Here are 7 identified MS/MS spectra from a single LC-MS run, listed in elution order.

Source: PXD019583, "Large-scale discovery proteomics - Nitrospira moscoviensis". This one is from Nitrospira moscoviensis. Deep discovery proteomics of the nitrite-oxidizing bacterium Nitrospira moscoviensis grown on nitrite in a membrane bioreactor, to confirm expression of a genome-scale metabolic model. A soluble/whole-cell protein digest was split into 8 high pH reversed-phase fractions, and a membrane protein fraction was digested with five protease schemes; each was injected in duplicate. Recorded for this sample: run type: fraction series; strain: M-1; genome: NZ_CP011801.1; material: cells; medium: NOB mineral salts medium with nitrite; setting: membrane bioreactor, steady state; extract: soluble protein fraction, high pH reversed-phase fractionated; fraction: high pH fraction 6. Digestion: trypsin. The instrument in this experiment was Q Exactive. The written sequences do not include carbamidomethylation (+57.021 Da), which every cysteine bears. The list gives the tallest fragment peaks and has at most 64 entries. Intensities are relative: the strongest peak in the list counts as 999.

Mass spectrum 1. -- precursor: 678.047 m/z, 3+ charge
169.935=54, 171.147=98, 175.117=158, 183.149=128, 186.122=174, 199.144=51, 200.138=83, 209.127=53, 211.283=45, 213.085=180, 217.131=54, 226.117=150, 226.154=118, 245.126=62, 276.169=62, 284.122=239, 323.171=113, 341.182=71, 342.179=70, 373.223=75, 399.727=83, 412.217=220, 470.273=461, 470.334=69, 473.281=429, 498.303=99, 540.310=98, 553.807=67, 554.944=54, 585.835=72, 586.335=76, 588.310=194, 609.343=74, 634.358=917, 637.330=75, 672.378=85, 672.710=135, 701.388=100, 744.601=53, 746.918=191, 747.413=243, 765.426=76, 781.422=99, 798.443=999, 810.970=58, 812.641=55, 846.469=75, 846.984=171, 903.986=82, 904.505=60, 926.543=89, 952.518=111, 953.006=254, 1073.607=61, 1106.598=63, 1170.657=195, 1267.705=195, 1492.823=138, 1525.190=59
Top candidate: KPDAKPQPPFKPIDALNR (0.99)
Fragment annotation:
169.935=54 [n/a], 171.147=98 [n/a], 175.117=158 [y1], 183.149=128 [n/a], 186.122=174 [n/a], 199.144=51 [n/a], 200.138=83 [internal AK], 209.127=53 [b2-NH3], 211.283=45 [n/a], 213.085=180 [internal PD], 217.131=54 [internal PF-CO], 226.117=150 [internal PQ], 226.154=118 [b2], 245.126=62 [internal PF], 276.169=62 [internal FK], 284.122=239 [internal PDA], 323.171=113 [b3-H2O], 341.182=71 [b3], 342.179=70 [internal PPF], 373.223=75 [internal PFK], 399.727=83 [y7++], 412.217=220 [b4], 470.273=461 [internal PPFK], 470.334=69 [n/a], 473.281=429 [y4], 498.303=99 [n/a], 540.310=98 [b5], 553.807=67 [b10++], 554.944=54 [n/a], 585.835=72 [y10++], 586.335=76 [y10++ isotope], 588.310=194 [y5], 609.343=74 [b11-NH3++], 634.358=917 [y11++], 637.330=75 [internal PDAKPQ], 672.378=85 [p-NH3+++], 672.710=135 [p-NH3+++ isotope], 701.388=100 [y6], 744.601=53 [n/a], 746.918=191 [y13++], 747.413=243 [b7-H2O], 765.426=76 [b7], 781.422=99 [y7-NH3], 798.443=999 [y7], 810.970=58 [y14++], 812.641=55 [n/a], 846.469=75 [y15++], 846.984=171 [n/a], 903.986=82 [y16++], 904.505=60 [n/a], 926.543=89 [y8], 952.518=111 [y17++], 953.006=254 [n/a], 1073.607=61 [y9], 1106.598=63 [b10], 1170.657=195 [y10], 1267.705=195 [y11], 1492.823=138 [y13], 1525.190=59 [n/a]

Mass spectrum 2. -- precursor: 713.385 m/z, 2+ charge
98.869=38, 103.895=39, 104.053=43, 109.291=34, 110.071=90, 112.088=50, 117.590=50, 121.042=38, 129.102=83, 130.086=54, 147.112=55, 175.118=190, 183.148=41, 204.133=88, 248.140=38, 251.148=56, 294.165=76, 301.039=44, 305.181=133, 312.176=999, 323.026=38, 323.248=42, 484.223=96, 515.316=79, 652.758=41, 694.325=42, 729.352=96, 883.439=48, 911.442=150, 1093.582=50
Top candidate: RHPIMFEPLTGK (0.90)
Fragment annotation:
98.869=38 [n/a], 103.895=39 [n/a], 104.053=43 [Imm-M], 109.291=34 [n/a], 110.071=90 [Imm-H], 112.088=50 [Imm-R-NH3], 117.590=50 [n/a], 121.042=38 [n/a], 129.102=83 [y1-H2O], 130.086=54 [y1-NH3], 147.112=55 [y1], 175.118=190 [n/a], 183.148=41 [n/a], 204.133=88 [y2], 248.140=38 [n/a], 251.148=56 [n/a], 294.165=76 [b2], 301.039=44 [n/a], 305.181=133 [y3], 312.176=999 [n/a], 323.026=38 [n/a], 323.248=42 [n/a], 484.223=96 [n/a], 515.316=79 [y5], 652.758=41 [n/a], 694.325=42 [n/a], 729.352=96 [n/a], 883.439=48 [n/a], 911.442=150 [b7], 1093.582=50 [n/a]

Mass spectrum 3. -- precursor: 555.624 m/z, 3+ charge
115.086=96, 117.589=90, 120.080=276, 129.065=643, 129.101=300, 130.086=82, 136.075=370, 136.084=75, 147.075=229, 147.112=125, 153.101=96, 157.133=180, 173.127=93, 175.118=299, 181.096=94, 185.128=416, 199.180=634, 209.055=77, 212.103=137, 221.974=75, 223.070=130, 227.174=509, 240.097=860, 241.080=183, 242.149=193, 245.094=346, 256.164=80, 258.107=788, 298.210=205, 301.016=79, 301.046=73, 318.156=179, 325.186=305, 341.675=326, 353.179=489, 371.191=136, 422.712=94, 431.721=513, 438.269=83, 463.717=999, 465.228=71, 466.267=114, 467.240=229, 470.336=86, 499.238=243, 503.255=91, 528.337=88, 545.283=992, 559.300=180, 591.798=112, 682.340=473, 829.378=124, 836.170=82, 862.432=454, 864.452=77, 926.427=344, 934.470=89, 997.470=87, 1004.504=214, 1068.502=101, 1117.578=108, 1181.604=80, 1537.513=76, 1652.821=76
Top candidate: EQIILAAPM[Oxidation]HPLCR (0.99)
Fragment annotation:
115.086=96 [n/a], 117.589=90 [n/a], 120.080=276 [n/a], 129.065=643 [n/a], 129.101=300 [n/a], 130.086=82 [n/a], 136.075=370 [n/a], 136.084=75 [n/a], 147.075=229 [n/a], 147.112=125 [n/a], 153.101=96 [n/a], 157.133=180 [internal LA-CO], 173.127=93 [n/a], 175.118=299 [y1], 181.096=94 [n/a], 185.128=416 [internal LA], 199.180=634 [internal II-CO], 209.055=77 [n/a], 212.103=137 [n/a], 221.974=75 [n/a], 223.070=130 [n/a], 227.174=509 [internal II], 240.097=860 [b2-H2O], 241.080=183 [b2-NH3], 242.149=193 [internal QI], 245.094=346 [internal PM[Oxidation]], 256.164=80 [internal LAA], 258.107=788 [b2], 298.210=205 [internal ILA], 301.016=79 [n/a], 301.046=73 [n/a], 318.156=179 [n/a], 325.186=305 [n/a], 341.675=326 [y5++], 353.179=489 [b3-H2O], 371.191=136 [b3], 422.712=94 [n/a], 431.721=513 [y7-CH4SO++], 438.269=83 [n/a], 463.717=999 [y7++], 465.228=71 [n/a], 466.267=114 [b4-H2O], 467.240=229 [y8-CH4SO++], 470.336=86 [n/a], 499.238=243 [y8++], 503.255=91 [n/a], 528.337=88 [n/a], 545.283=992 [y4], 559.300=180 [n/a], 591.798=112 [n/a], 682.340=473 [y5], 829.378=124 [y6], 836.170=82 [n/a], 862.432=454 [y7-CH4SO], 864.452=77 [n/a], 926.427=344 [y7], 934.470=89 [n/a], 997.470=87 [y8], 1004.504=214 [y9-CH4SO], 1068.502=101 [y9], 1117.578=108 [n/a], 1181.604=80 [y10], 1537.513=76 [n/a], 1652.821=76 [n/a]

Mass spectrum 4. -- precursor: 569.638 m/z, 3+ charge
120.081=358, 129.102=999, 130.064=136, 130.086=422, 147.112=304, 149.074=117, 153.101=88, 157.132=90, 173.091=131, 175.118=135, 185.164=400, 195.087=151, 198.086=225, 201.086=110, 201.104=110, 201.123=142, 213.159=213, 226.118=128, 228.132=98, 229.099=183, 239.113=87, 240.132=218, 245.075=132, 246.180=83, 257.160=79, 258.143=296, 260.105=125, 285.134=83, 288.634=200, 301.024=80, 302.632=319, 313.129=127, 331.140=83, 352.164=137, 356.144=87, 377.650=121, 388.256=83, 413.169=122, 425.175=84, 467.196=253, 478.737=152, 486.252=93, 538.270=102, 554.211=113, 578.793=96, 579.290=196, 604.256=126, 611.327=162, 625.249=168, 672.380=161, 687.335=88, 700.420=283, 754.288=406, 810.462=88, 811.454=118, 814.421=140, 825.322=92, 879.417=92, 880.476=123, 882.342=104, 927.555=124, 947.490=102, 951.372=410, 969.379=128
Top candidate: KEDIPMLAHHFLQK (0.90)
Fragment annotation:
120.081=358 [Imm-F], 129.102=999 [y1-H2O], 130.064=136 [n/a], 130.086=422 [y1-NH3], 147.112=304 [y1], 149.074=117 [n/a], 153.101=88 [n/a], 157.132=90 [n/a], 173.091=131 [n/a], 175.118=135 [n/a], 185.164=400 [n/a], 195.087=151 [n/a], 198.086=225 [n/a], 201.086=110 [n/a], 201.104=110 [n/a], 201.123=142 [n/a], 213.159=213 [n/a], 226.118=128 [n/a], 228.132=98 [n/a], 229.099=183 [n/a], 239.113=87 [n/a], 240.132=218 [b2-H2O], 245.075=132 [n/a], 246.180=83 [n/a], 257.160=79 [y2-H2O], 258.143=296 [b2], 260.105=125 [n/a], 285.134=83 [n/a], 288.634=200 [n/a], 301.024=80 [n/a], 302.632=319 [n/a], 313.129=127 [n/a], 331.140=83 [n/a], 352.164=137 [n/a], 356.144=87 [b3-NH3], 377.650=121 [n/a], 388.256=83 [y3], 413.169=122 [n/a], 425.175=84 [n/a], 467.196=253 [n/a], 478.737=152 [n/a], 486.252=93 [b4], 538.270=102 [n/a], 554.211=113 [n/a], 578.793=96 [n/a], 579.290=196 [n/a], 604.256=126 [n/a], 611.327=162 [y10++], 625.249=168 [n/a], 672.380=161 [y5], 687.335=88 [internal PMLAHH], 700.420=283 [n/a], 754.288=406 [n/a], 810.462=88 [n/a], 811.454=118 [n/a], 814.421=140 [n/a], 825.322=92 [n/a], 879.417=92 [n/a], 880.476=123 [y7], 882.342=104 [n/a], 927.555=124 [n/a], 947.490=102 [n/a], 951.372=410 [n/a], 969.379=128 [n/a]

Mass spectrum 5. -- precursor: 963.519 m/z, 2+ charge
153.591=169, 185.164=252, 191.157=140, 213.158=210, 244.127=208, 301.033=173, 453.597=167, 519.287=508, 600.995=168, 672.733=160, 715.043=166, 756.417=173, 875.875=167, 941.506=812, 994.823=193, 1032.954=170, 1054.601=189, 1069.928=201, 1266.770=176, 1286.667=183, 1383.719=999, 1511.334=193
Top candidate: LVSDKPTMLPPLDAATTR (0.90)
Fragment annotation:
153.591=169 [n/a], 185.164=252 [a2], 191.157=140 [n/a], 213.158=210 [b2], 244.127=208 [internal DK], 301.033=173 [n/a], 453.597=167 [n/a], 519.287=508 [y5], 600.995=168 [n/a], 672.733=160 [n/a], 715.043=166 [n/a], 756.417=173 [y14++], 875.875=167 [n/a], 941.506=812 [y9], 994.823=193 [n/a], 1032.954=170 [n/a], 1054.601=189 [y10], 1069.928=201 [n/a], 1266.770=176 [n/a], 1286.667=183 [y12], 1383.719=999 [y13], 1511.334=193 [n/a]

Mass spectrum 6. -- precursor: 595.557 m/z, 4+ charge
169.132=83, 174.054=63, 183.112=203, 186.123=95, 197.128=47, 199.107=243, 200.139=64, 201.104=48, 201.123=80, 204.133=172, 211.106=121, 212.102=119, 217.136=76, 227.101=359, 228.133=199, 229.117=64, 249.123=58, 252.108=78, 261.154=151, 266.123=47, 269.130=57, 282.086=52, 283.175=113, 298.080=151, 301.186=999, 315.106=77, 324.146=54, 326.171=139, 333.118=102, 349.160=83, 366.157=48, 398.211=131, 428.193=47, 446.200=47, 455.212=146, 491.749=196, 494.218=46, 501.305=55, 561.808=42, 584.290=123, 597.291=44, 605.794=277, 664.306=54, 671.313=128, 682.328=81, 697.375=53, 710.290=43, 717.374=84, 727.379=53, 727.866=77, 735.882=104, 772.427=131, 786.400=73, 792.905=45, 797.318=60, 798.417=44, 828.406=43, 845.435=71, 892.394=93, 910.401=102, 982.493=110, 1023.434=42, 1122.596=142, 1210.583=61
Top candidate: INPEVEINPNHPNLTIWHNK (0.99)
Fragment annotation:
169.132=83 [n/a], 174.054=63 [n/a], 183.112=203 [n/a], 186.123=95 [n/a], 197.128=47 [n/a], 199.107=243 [n/a], 200.139=64 [a2], 201.104=48 [n/a], 201.123=80 [n/a], 204.133=172 [n/a], 211.106=121 [b2-NH3], 212.102=119 [n/a], 217.136=76 [n/a], 227.101=359 [n/a], 228.133=199 [b2], 229.117=64 [n/a], 249.123=58 [n/a], 252.108=78 [n/a], 261.154=151 [y2], 266.123=47 [n/a], 269.130=57 [n/a], 282.086=52 [n/a], 283.175=113 [n/a], 298.080=151 [n/a], 301.186=999 [n/a], 315.106=77 [n/a], 324.146=54 [n/a], 326.171=139 [internal PEV], 333.118=102 [n/a], 349.160=83 [internal PNH], 366.157=48 [n/a], 398.211=131 [y3], 428.193=47 [n/a], 446.200=47 [n/a], 455.212=146 [internal PEVE], 491.749=196 [n/a], 494.218=46 [n/a], 501.305=55 [n/a], 561.808=42 [y9++], 584.290=123 [y4], 597.291=44 [n/a], 605.794=277 [n/a], 664.306=54 [n/a], 671.313=128 [n/a], 682.328=81 [b6], 697.375=53 [y5], 710.290=43 [n/a], 717.374=84 [n/a], 727.379=53 [y12-NH3++], 727.866=77 [n/a], 735.882=104 [y12++], 772.427=131 [n/a], 786.400=73 [n/a], 792.905=45 [y13++], 797.318=60 [n/a], 798.417=44 [y6], 828.406=43 [n/a], 845.435=71 [n/a], 892.394=93 [n/a], 910.401=102 [n/a], 982.493=110 [b17-H2O++], 1023.434=42 [n/a], 1122.596=142 [y9], 1210.583=61 [n/a]

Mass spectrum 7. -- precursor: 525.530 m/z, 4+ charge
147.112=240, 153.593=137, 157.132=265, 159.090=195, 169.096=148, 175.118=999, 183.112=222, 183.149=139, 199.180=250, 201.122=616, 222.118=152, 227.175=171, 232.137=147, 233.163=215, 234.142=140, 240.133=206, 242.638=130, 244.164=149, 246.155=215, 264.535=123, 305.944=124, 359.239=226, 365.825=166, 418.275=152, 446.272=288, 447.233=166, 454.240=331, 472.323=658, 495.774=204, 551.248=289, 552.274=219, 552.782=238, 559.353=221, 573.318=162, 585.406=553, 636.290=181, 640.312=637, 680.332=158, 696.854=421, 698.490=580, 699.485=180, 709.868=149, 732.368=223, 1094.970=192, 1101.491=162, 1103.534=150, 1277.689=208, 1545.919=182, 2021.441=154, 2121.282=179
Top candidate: KDSGLAHNDYYHLILLAR (0.90)
Fragment annotation:
147.112=240 [n/a], 153.593=137 [n/a], 157.132=265 [n/a], 159.090=195 [n/a], 169.096=148 [n/a], 175.118=999 [y1], 183.112=222 [n/a], 183.149=139 [n/a], 199.180=250 [n/a], 201.122=616 [n/a], 222.118=152 [n/a], 227.175=171 [n/a], 232.137=147 [n/a], 233.163=215 [n/a], 234.142=140 [n/a], 240.133=206 [n/a], 242.638=130 [n/a], 244.164=149 [n/a], 246.155=215 [y2], 264.535=123 [n/a], 305.944=124 [n/a], 359.239=226 [y3], 365.825=166 [n/a], 418.275=152 [y7++], 446.272=288 [n/a], 447.233=166 [n/a], 454.240=331 [n/a], 472.323=658 [y4], 495.774=204 [n/a], 551.248=289 [b10++], 552.274=219 [n/a], 552.782=238 [n/a], 559.353=221 [n/a], 573.318=162 [n/a], 585.406=553 [y5], 636.290=181 [n/a], 640.312=637 [n/a], 680.332=158 [n/a], 696.854=421 [n/a], 698.490=580 [y6], 699.485=180 [n/a], 709.868=149 [n/a], 732.368=223 [n/a], 1094.970=192 [n/a], 1101.491=162 [b10], 1103.534=150 [n/a], 1277.689=208 [n/a], 1545.919=182 [n/a], 2021.441=154 [n/a], 2121.282=179 [n/a]